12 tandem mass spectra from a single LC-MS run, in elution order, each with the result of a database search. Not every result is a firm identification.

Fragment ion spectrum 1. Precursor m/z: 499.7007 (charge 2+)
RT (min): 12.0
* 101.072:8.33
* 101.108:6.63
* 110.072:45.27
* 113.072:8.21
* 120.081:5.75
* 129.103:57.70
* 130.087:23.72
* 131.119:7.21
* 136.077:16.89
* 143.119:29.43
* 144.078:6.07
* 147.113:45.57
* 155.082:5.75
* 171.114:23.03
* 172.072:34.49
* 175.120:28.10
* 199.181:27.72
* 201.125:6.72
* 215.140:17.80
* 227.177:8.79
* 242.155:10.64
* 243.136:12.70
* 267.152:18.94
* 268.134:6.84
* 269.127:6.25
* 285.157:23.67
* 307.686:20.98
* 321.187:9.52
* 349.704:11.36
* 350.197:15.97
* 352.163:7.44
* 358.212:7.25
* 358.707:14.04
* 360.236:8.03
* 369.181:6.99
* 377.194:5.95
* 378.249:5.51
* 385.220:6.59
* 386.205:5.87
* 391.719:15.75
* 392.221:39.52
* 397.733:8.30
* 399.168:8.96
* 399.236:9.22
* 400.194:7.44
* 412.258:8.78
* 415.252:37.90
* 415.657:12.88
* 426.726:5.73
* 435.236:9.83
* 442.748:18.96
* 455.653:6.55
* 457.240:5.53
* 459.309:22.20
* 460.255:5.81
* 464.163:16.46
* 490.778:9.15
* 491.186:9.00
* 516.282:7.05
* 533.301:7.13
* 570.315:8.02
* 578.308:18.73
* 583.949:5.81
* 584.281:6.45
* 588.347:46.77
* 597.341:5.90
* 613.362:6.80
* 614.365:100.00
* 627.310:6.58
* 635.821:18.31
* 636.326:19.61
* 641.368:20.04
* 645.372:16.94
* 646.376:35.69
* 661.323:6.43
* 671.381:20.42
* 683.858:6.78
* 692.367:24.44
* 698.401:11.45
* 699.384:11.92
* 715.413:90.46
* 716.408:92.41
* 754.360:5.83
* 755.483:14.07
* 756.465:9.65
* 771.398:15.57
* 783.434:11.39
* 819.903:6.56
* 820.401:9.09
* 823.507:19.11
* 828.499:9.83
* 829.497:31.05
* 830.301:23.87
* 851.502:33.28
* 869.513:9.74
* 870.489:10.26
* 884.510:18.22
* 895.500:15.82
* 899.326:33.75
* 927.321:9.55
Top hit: unidentified
Part of the spectrum fits: NGITPQTIR (2+), giving 172.07 = b2 | 175.12 = y1 | 285.16 = b3 | 386.21 = b4 | 614.37 = y5 | 715.41 = y6 | 828.50 = y7

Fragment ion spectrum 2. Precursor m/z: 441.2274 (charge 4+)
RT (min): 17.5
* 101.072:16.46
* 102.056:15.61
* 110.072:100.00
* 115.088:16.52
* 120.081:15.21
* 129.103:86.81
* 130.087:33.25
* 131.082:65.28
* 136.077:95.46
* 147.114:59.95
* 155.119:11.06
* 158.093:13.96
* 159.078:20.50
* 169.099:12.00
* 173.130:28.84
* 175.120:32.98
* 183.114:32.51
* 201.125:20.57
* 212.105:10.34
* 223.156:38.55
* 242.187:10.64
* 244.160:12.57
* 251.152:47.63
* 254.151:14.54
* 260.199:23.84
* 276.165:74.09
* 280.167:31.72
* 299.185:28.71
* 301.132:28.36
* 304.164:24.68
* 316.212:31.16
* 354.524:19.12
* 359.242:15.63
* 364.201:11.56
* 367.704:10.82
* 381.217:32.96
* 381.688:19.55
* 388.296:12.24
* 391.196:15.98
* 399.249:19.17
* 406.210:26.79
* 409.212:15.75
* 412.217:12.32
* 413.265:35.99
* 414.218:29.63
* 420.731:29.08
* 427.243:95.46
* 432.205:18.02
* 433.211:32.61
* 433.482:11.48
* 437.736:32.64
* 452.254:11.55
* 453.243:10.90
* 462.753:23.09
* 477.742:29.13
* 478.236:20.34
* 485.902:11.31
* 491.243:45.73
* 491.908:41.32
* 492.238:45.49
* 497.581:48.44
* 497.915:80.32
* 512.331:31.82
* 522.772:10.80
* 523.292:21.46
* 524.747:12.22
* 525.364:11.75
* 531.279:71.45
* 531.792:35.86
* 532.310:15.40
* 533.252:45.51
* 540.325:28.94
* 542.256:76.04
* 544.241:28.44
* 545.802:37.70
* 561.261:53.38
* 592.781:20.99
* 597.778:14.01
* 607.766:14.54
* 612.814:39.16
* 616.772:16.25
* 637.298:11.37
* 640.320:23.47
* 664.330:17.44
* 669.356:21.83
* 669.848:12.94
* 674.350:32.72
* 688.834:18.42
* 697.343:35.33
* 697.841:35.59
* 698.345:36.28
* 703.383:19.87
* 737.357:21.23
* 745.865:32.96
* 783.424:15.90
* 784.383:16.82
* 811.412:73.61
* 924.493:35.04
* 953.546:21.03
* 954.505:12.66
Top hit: no reliable match
Part of the spectrum fits: RAAQLYHLHLQEER (4+), giving 175.12 = y1 | 299.19 = b3 | 427.24 = b4 | 540.33 = b5 | 561.26 = y4 | 674.35 = y5 | 924.49 = y7

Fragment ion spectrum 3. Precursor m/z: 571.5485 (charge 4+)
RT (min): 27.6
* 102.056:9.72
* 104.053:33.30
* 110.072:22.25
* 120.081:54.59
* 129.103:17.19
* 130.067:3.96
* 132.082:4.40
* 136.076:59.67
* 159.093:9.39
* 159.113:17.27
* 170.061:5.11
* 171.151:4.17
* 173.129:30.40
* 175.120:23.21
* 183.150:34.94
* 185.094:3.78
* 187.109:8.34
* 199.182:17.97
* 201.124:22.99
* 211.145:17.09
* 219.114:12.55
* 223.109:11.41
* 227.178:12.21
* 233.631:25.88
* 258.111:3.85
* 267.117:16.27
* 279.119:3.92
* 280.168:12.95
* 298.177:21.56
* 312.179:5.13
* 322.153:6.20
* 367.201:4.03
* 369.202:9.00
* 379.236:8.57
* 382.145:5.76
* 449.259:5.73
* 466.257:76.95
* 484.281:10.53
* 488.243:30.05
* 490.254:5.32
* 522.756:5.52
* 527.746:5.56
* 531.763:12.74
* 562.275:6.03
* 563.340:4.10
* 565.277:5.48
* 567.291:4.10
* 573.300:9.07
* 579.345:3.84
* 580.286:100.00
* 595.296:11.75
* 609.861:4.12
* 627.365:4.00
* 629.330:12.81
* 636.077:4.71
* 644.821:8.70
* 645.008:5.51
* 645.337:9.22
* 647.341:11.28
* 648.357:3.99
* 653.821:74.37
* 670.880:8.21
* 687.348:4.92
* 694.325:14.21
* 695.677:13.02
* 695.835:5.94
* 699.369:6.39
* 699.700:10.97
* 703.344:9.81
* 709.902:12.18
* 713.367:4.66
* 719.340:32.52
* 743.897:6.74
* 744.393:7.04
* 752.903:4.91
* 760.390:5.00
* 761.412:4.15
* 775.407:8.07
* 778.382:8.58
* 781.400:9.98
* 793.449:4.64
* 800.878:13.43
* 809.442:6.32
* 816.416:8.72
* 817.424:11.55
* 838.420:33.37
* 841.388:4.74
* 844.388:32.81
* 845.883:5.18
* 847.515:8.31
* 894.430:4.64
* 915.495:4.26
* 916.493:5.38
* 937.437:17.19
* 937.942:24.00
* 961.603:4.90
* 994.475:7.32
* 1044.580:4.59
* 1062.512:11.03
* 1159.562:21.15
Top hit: none found
Part of the spectrum fits: LSPLSVSYMFPSHGSVEPGHR (4+), giving 175.12 = y1 | 201.12 = b2 | 298.18 = b3 | 312.18 = y2 | 369.20 = y3 | 595.30 = y5 | 781.40 = y7 | 838.42 = y8 | 1062.51 = y10 | 1159.56 = y11

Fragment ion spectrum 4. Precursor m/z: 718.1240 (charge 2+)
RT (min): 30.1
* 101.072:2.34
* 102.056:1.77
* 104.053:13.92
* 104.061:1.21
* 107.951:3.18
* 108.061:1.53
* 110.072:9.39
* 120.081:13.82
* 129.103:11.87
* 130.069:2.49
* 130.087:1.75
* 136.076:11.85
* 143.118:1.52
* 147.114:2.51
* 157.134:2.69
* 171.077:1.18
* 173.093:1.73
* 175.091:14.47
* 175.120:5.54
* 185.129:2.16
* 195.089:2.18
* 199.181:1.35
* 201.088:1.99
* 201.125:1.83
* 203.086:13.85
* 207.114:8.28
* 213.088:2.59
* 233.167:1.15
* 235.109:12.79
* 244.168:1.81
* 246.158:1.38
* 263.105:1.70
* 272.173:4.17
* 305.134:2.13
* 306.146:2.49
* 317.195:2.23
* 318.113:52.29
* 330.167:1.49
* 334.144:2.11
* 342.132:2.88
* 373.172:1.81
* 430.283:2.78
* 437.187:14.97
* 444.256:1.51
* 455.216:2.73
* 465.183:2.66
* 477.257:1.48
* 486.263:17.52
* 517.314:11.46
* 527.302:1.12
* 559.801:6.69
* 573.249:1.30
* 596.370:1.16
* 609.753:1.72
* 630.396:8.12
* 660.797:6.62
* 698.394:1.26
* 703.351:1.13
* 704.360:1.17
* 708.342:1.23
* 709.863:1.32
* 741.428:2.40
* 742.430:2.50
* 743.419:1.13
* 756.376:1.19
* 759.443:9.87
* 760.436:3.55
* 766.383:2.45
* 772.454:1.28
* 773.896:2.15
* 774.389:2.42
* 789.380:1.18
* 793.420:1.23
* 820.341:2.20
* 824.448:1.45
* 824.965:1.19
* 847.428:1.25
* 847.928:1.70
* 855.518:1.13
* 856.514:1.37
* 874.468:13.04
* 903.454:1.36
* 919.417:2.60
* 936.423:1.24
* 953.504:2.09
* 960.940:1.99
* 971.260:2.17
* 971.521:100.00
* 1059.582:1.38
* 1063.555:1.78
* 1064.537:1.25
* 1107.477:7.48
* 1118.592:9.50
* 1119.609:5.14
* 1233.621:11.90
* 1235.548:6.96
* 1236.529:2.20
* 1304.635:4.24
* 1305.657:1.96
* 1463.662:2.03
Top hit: none found
Part of the spectrum fits: MADFPDEISLAAR (2+), giving 175.12 = y1 | 203.09 = b2 | 246.16 = y2 | 317.20 = y3 | 318.11 = b3 | 465.18 = b4 | 630.40 = y6 | 874.47 = y8 | 971.52 = y9

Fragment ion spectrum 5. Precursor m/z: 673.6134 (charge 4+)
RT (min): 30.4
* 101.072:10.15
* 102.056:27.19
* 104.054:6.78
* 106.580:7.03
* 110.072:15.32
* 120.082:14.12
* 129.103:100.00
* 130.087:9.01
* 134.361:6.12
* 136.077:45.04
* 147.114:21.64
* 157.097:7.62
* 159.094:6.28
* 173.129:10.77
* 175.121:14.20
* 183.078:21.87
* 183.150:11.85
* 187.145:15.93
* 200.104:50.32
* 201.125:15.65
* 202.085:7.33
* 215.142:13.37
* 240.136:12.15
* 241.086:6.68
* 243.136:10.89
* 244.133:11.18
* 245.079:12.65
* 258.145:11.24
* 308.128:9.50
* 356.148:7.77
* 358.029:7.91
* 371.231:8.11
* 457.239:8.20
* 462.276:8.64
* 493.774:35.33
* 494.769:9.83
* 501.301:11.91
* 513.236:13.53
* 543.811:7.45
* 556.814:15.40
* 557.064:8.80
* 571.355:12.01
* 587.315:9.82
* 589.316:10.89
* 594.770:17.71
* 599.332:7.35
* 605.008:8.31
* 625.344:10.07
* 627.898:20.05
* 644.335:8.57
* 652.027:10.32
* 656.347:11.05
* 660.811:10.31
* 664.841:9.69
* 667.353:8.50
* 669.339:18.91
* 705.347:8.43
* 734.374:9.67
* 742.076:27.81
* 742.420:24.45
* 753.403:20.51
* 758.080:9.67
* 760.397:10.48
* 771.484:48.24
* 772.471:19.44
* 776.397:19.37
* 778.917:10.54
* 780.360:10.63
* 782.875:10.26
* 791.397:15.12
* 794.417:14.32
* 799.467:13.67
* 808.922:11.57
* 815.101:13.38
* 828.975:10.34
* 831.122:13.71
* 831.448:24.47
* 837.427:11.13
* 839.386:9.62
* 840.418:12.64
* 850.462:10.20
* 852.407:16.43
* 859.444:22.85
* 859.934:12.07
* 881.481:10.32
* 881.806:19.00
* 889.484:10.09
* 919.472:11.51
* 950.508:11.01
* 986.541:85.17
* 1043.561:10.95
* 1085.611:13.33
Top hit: AQGYSVGKSLLEEDKVPLAQDLMAK selected as M+1 - 0.90
Bond coverage: 11 of 24
Order not fixed by the main ion series: A1-Q2, G3-K8, L11-K15, Q20-D21, L22-A24
Assignments: 129.10 = y1-H2O | 986.54 = y9 | 200.10 = b2 | 136.08 = Imm-Y | 493.77 = y9^2 | 102.06 = Imm-E | 183.08 = b2-NH3 | 147.11 = y1 | 776.40 = y7 | 201.13 = y2-NH3 | 791.40 = b8 | 794.42 = b15-H2O^2 | 831.12 = y23^3 | 1085.61 = y10 | 244.13 = internal SVG | 656.35 = y12-NH3^2 | 950.51 = y17^2 | 850.46 = y15^2 | 101.07 = Imm-Q | 889.48 = y8 | 308.13 = internal GYS | 130.09 = y1-NH3 | 462.28 = y4 | 705.35 = y6 | 605.01 = y16^3 | 543.81 = b11-H2O^2 | 104.05 = Imm-M

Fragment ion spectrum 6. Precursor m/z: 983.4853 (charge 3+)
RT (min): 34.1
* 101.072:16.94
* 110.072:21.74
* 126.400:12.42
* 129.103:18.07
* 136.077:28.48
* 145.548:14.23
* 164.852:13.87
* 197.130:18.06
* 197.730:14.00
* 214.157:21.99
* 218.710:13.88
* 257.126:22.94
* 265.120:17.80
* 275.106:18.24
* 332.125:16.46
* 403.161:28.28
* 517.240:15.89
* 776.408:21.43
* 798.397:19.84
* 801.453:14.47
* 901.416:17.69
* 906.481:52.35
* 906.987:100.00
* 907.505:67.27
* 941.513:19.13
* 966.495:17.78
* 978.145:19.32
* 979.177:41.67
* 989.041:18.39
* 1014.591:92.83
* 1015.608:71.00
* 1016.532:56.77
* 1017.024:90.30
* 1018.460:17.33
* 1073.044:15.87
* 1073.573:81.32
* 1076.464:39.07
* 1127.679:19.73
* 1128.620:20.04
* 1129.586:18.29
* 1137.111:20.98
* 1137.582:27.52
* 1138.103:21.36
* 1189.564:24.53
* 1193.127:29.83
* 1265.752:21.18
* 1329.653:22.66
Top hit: unassigned

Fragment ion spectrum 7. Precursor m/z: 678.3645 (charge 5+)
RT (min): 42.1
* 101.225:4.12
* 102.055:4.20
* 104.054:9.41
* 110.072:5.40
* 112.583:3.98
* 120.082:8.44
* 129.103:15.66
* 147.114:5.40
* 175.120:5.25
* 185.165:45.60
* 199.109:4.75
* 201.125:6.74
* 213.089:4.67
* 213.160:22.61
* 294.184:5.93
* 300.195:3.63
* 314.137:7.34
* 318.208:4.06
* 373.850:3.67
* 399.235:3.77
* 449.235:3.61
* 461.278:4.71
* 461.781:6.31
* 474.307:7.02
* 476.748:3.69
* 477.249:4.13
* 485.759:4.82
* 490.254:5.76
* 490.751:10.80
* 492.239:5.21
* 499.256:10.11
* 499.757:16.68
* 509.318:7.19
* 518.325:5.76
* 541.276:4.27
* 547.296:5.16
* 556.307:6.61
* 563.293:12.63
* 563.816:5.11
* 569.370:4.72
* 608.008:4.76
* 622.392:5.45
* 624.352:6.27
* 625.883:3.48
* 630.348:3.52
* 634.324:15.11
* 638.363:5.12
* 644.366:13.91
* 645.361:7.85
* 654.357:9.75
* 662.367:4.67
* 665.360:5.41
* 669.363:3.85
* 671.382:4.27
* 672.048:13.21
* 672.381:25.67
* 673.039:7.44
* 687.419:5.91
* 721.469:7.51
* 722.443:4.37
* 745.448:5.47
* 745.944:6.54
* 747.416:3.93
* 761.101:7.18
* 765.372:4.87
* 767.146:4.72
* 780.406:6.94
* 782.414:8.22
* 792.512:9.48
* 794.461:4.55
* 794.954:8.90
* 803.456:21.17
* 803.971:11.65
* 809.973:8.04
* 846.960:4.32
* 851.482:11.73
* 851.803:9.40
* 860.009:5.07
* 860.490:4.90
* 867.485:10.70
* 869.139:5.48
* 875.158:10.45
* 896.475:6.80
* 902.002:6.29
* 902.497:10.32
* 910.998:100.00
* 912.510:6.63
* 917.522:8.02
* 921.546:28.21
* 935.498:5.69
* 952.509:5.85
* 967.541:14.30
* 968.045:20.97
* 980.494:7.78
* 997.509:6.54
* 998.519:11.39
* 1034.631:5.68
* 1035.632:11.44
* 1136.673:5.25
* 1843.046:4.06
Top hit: LSNPSLAEAAAVVSMGSLMGARGNSGVILSQLMR - 0.60
Assignments: 634.32 = y5 | 902.50 = y17^2 M+1 | 499.26 = b5 | 104.05 = Imm-M | 201.13 = b2 | 902.00 = y17^2 | 665.36 = b7-H2O | 175.12 = y1 | 547.30 = y4 | 860.49 = y7 | 102.06 = Imm-E | 747.42 = y6
Probable second peptide in the scan: TPDLGGIQNTIEAVLYAKK (3+), giving 147.11 = y1 | 199.11 = b2 | 314.14 = b3 | 622.39 = y5 | 921.55 = y8 | 1034.63 = y9

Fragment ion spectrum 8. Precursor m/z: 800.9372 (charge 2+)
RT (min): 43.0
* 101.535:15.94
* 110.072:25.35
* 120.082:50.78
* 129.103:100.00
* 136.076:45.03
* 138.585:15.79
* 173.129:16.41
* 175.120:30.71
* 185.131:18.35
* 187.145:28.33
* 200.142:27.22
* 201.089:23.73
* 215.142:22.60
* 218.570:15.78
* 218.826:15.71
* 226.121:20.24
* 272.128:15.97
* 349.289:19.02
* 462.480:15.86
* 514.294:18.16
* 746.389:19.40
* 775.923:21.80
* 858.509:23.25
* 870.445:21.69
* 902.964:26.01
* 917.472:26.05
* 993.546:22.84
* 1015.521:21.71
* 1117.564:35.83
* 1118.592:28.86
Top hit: EAALVSLADSVEAAVR - 0.50
Assignments: 1117.56 = y11 | 175.12 = y1 | 917.47 = y9 | 201.09 = b2 | 870.45 = b9 | 272.13 = b3

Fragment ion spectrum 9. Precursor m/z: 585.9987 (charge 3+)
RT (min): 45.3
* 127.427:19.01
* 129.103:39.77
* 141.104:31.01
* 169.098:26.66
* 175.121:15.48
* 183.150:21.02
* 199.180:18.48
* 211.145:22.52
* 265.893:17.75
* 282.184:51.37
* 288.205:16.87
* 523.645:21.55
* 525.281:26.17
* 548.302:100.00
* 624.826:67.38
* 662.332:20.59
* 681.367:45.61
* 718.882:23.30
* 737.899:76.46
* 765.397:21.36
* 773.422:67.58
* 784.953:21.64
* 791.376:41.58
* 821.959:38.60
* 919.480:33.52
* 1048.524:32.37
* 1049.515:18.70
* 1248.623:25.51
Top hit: LPAGAWVLVK(+42.01)GSRGM(+15.99)R - 0.70
Assignments: 548.30 = y15^3 | 737.90 = y13^2 | 773.42 = y14^2 | 282.18 = b3 | 821.96 = y15^2 | 211.15 = b2 | 183.15 = a2 | 175.12 = y1

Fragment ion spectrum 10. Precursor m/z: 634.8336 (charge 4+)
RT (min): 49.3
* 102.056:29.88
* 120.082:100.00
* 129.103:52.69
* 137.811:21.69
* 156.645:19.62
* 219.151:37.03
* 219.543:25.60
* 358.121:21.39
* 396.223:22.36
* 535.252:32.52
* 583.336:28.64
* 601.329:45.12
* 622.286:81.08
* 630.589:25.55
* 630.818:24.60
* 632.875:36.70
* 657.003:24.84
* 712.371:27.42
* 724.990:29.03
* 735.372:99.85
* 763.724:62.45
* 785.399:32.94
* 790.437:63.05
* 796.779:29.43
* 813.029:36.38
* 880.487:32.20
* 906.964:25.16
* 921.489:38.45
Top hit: not identified

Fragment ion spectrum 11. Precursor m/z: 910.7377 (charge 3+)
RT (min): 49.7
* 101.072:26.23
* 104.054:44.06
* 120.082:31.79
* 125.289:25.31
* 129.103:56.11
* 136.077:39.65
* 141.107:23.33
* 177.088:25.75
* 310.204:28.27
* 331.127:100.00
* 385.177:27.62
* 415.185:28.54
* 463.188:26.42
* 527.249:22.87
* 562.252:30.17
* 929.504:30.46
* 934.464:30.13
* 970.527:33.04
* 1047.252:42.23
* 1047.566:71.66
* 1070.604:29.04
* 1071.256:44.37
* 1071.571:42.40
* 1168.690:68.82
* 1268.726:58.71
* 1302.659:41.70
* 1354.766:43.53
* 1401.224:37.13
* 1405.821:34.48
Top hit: no peptide assigned

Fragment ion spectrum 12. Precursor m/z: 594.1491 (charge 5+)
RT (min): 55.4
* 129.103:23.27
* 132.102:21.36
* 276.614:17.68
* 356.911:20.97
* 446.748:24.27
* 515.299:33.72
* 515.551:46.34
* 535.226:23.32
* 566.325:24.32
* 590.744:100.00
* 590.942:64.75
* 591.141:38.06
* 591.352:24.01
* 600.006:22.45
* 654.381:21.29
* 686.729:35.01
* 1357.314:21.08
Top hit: not identified

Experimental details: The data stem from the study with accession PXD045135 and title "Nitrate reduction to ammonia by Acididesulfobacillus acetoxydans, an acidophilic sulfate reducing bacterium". Organism: Acididesulfobacillus acetoxydans. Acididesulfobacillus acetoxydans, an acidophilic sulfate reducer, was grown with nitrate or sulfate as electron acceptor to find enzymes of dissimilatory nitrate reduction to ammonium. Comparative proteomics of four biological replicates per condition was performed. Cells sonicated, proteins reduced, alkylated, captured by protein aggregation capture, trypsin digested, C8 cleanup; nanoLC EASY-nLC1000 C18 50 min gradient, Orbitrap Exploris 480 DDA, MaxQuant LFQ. The sample: strain: DSM 29876; material: cells; medium: anoxic basal medium with glycerol and yeast extract; time: mid-exponential phase; treatment: nitrate as electron acceptor (20 mM nitrate). The peptides come from proteins digested with trypsin. Fragment spectra were generated by HCD and measured on Orbitrap Exploris 480.